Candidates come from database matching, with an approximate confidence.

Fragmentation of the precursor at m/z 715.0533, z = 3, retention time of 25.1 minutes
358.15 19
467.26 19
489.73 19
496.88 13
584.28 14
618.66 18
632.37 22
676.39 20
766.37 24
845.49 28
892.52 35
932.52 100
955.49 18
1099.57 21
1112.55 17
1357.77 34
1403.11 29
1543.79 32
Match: DGTSPTVKPAASVSGGVETVKR (60%) / something else (40%)
Precursor neutral mass: 2142.138 Da
Marked peaks: 632.37 -> y(5); 845.49 -> y(8); 932.52 -> y(9); 1112.55 -> b(12)

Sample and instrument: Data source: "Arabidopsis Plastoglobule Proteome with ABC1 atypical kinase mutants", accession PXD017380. The sample is from Arabidopsis thaliana. Experimental condition: strain: Col-0; time: 2.5 weeks growth; medium: soil, 16 hour photoperiod. The peptides come from proteins digested with trypsin. The spectra were recorded on Q Exactive.